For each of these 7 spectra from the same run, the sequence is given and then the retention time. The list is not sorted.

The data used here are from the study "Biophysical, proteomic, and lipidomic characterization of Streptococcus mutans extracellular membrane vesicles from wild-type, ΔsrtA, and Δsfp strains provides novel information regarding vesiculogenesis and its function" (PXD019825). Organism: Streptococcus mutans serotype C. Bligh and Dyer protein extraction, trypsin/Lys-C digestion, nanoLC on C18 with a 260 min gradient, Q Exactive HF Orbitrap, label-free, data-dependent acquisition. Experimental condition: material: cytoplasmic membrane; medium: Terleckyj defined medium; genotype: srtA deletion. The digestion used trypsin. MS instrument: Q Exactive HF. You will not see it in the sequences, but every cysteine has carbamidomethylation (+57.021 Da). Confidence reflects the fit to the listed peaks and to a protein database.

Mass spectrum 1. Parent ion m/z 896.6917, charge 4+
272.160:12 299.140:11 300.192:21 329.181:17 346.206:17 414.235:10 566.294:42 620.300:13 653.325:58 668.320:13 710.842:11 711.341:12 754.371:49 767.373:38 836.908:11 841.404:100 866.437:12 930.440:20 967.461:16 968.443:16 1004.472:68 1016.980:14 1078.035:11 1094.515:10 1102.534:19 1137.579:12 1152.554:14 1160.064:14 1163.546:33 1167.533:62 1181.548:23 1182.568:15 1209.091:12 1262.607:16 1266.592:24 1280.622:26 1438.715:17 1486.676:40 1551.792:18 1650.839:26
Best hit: SLVNPNHGTSSSVTGLVFDGKGYVYYSTSGYQAK (high, 99%)
Fragment assignments: y8 at 841.404 | y9 at 1004.472 | y10 at 1167.533 | y6 at 653.325 | y7 at 754.371 | y5 at 566.294 | y13 at 1486.676 | b16-H2O(2+) at 767.373 | b12-H2O at 1163.546 | b13 at 1280.622 | b17 at 1650.839 | y11 at 1266.592 | b12 at 1181.548 | b3 at 300.192 | b16 at 1551.792 | b15 at 1438.715 | y3 at 346.206 | y3-NH3 at 329.181 | y17(2+) at 967.461 | b13-H2O at 1262.607 | y18(2+) at 1016.980 | y21(2+) at 1152.554 | b24(2+) at 1209.091 | int(TGL) at 272.160 | b15-NH3(2+) at 711.341 | b22(2+) at 1078.035 | b15-H2O(2+) at 710.842 | b4 at 414.235 | b11 at 1094.515
Recorded at 78.9 min

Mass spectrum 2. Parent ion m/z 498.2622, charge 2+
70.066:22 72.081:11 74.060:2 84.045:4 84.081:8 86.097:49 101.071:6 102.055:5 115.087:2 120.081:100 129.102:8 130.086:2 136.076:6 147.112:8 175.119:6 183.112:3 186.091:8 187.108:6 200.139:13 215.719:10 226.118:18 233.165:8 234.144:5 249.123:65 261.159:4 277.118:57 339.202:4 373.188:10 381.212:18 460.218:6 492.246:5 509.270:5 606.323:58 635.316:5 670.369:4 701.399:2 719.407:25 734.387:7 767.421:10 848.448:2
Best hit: FELPQFSK (high, 99%)
Fragment assignments: F immonium at 120.081 | a2 at 249.123 | y5 at 606.323 | b2 at 277.118 | L/I immonium at 86.097 | y6 at 719.407 | P immonium at 70.066 | int(PQ) at 226.118 | y3 at 381.212 | int(PQF) at 373.188 | K-NH3 immonium at 84.081 | y1 at 147.112 | y1-H2O at 129.102 | Q immonium at 101.071 | int(PQFS) at 460.218 | y4 at 509.270 | y4-NH3 at 492.246 | y2 at 234.144 | E immonium at 102.055 | E-H2O immonium at 84.045 | int(LPQ) at 339.202 | y7 at 848.448 | y6-H2O at 701.399 | y1-NH3 at 130.086
Recorded at 68.6 min

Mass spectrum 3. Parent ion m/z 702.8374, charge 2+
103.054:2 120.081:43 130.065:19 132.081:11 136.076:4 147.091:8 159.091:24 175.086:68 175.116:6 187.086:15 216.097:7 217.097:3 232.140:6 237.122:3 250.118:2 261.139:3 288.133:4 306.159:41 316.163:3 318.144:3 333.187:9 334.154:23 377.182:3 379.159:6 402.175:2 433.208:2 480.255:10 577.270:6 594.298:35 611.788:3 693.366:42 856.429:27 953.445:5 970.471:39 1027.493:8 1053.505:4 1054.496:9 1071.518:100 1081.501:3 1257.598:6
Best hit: FWTNYVNFTGR (high, 99%)
Fragment assignments: y9 at 1071.518 | F immonium at 120.081 | y6 at 693.366 | a2 at 306.159 | y8 at 970.471 | y5 at 594.298 | y7 at 856.429 | W immonium at 159.091 | b2 at 334.154 | y4 at 480.255 | y3 at 333.187 | int(TN) at 216.097 | y1 at 175.116 | y2 at 232.140 | y10 at 1257.598 | y5-NH3 at 577.270 | int(TNY) at 379.159 | y8-NH3 at 953.445 | Y immonium at 136.076 | y9-H2O at 1053.505 | int(WT) at 288.133 | y3-NH3 at 316.163 | int(NYV) at 377.182 | int(WTN) at 402.175
Recorded at 84.9 min

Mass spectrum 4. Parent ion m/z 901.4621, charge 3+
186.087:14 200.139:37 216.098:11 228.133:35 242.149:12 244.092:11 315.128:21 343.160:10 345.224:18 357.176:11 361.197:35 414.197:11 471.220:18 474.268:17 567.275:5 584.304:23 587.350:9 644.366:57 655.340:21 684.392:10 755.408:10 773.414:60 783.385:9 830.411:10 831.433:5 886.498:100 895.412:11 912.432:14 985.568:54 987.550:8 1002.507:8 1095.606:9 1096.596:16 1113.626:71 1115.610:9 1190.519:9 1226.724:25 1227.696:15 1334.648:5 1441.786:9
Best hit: NLDQLAQEYDASQIQVLEGLEAVR (high, 99%)
Fragment assignments: y8 at 886.498 | y10 at 1113.626 | y7 at 773.414 | y6 at 644.366 | y9 at 985.568 | a2 at 200.139 | b2 at 228.133 | y11 at 1226.724 | b5 at 584.304 | b6 at 655.340 | b4 at 471.220 | y3 at 345.224 | y4 at 474.268 | y10-NH3 at 1096.596 | b8 at 912.432 | int(QL) at 242.149 | b8-NH3 at 895.412 | int(LDQ) at 357.176 | int(SQ) at 216.098 | int(DQ) at 244.092 | y7-H2O at 755.408 | b3 at 343.160 | b10 at 1190.519 | y5 at 587.350 | y13 at 1441.786 | y10-H2O at 1095.606 | b5-NH3 at 567.275
Recorded at 130.2 min

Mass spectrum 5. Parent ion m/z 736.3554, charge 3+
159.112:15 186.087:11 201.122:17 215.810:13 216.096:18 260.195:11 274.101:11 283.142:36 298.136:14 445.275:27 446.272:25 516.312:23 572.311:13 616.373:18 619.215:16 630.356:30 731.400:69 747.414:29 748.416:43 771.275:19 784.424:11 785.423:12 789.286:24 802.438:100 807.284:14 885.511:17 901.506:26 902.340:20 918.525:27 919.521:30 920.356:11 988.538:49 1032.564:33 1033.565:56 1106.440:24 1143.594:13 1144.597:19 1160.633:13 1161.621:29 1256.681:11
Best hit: SGETEDSTIADISVATNAGQIK (fairly high, 90%)
Fragment assignments: y8 at 802.438 | y7 at 731.400 | y10 at 988.538 | y6 at 630.356 | y4 at 445.275 | y9 at 901.506 | b8-H2O at 789.286 | b11 at 1106.440 | y5 at 516.312 | int(TN) at 216.096 | int(IS) at 201.122 | b6 at 619.215 | b3 at 274.101 | y8-H2O at 784.424 | int(NA) at 186.087 | y2 at 260.195
Recorded at 77.0 min

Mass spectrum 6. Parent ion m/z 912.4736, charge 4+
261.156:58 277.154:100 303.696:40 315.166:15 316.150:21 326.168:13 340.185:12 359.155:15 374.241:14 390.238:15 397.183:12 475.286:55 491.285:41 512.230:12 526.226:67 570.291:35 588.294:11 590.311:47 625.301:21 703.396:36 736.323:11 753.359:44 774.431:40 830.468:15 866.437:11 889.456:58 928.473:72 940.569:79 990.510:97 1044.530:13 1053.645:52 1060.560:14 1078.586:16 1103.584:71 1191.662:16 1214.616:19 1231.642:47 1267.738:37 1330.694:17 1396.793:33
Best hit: YLLTPEIFTILETQEPGAGNEVQLTDAIDTLNK (high, 99%)
Fragment assignments: b2 at 277.154 | y9 at 990.510 | y18(2+) at 928.473 | y10 at 1103.584 | int(PGAGNE) at 526.226 | y2 at 261.156 | y8 at 889.456 | y4 at 475.286 | y5 at 590.311 | y11 at 1231.642 | b4 at 491.285 | y7 at 774.431 | y6 at 703.396 | y11-NH3 at 1214.616 | b9 at 1078.586 | b10 at 1191.662 | int(ETQ) at 359.155 | b7 at 830.468 | b3 at 390.238 | b9-H2O at 1060.560 | y3 at 374.241 | int(PGAGN) at 397.183 | int(PEI) at 340.185
Recorded at 152.0 min

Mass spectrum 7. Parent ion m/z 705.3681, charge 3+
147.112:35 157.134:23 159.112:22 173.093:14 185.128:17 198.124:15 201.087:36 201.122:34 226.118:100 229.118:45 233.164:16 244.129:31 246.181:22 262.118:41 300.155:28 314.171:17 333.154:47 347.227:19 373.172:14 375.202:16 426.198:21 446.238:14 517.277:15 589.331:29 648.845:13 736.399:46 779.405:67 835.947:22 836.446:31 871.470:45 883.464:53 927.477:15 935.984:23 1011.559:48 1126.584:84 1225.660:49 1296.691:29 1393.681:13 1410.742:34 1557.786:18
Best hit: GSVEAIFNAVDKFFNQTVK (high, 99%)
Fragment assignments: b3-H2O at 226.118 | y9 at 1126.584 | y13(2+) at 779.405 | y7 at 883.464 | y10 at 1225.660 | y8 at 1011.559 | int(FNA) at 333.154 | y6 at 736.399 | y15(2+) at 871.470 | int(VE) at 229.118 | int(FN) at 262.118 | int(EA) at 201.087 | y1 at 147.112 | int(TV) at 201.122 | y12 at 1410.742 | y14(2+) 13C at 836.446 | b3 at 244.129 | y5 at 589.331 | y11 at 1296.691 | int(VEA) at 300.155 | int(AI-CO) at 157.134 | y16(2+) at 935.984 | y14(2+) at 835.947 | y2 at 246.181 | b5-H2O at 426.198 | y3 at 347.227 | y13 at 1557.786 | int(AI) at 185.128 | int(EAI) at 314.171 | int(IFN) at 375.202 | y16-NH3(2+) at 927.477 | b4 at 373.172 | int(AIFN) at 446.238 | int(EA-CO) at 173.093 | y11(2+) at 648.845
Recorded at 133.1 min